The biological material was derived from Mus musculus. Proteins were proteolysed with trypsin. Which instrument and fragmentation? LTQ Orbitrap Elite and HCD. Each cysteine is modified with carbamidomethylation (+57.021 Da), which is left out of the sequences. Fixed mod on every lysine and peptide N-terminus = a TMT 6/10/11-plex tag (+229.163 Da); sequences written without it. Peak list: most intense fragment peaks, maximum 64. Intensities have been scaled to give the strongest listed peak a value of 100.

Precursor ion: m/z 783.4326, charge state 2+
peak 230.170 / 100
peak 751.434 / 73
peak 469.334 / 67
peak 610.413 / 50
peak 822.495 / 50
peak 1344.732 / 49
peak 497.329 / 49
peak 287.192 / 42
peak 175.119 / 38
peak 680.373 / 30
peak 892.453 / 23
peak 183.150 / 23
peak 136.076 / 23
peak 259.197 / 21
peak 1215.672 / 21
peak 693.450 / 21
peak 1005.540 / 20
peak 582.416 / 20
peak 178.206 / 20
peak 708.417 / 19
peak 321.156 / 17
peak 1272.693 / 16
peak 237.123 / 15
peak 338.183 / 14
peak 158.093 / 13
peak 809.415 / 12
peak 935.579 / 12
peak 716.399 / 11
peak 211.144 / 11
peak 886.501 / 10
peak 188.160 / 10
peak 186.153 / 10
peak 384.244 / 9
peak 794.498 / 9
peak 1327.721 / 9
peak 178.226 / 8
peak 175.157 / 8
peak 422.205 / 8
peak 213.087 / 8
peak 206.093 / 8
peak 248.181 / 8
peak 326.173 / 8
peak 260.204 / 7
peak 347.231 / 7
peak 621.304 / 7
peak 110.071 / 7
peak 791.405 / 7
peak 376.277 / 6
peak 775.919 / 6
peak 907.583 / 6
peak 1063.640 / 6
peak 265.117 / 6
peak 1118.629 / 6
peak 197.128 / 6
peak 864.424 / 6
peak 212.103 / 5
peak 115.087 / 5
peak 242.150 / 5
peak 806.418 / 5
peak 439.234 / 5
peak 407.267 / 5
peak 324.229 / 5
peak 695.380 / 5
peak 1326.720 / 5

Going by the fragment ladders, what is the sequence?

The neutral mass calculated from the precursor m/z 783.4326 and charge 2+ is 1564.851 Da.

From a start of water plus a proton (19.018), the y ions read from the C-terminal end:
y1 175.119: +156.101 = R
y2 338.183: +163.064 = Y
y3 439.234: +101.051 = T
y5 680.373: +241.139 = a gap, perhaps L/I + Q
y6 809.415: +129.042 = E
MH+ exceeds the last y ion by 756.44, corresponding to a gap, not read here

b series read N-terminus first; origin at a proton (1.007):
b1 287.192: +286.185 = G with the terminal +229.16
b2 384.244: +97.052 = P
b3 497.329: +113.085 = L/I
b4 610.413: +113.084 = L/I

From b 610.413, y 809.415 and the neutral mass: 147.04 = M(+15.99)

These singly charged ions give only part of the sequence: GPLLM[Oxidation]E<gap 241.139>TYR. I and L are not distinguished.

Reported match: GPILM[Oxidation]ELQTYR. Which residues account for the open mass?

The gap of 241.139 is LQ, calculated 241.143.
Peptide mass: 1564.849 Da (calculated).

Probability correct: 99%
Labelled peaks: y1 at 175.119; y2 at 338.183; y3 at 439.234; y5 at 680.373; y6 at 809.415; b1 at 287.192; b2 at 384.244; b3 at 497.329; b4 at 610.413; y1-NH3 at 158.093; y2-NH3 at 321.156; y3-NH3 at 422.205; y6-H2O at 791.405; y7-CH4SO at 892.453; y8-CH4SO at 1005.540; y9-CH4SO at 1118.629; y10-CH4SO at 1215.672; b5-CH4SO at 693.450; b6-CH4SO at 822.495; b7-CH4SO at 935.579; b8-CH4SO at 1063.640; a1 at 259.197; a3 at 469.334; a4 at 582.416; precursor-CH4SO++ at 751.434; int. PIL at 324.229; imm. Y at 136.076; tag ion at 230.170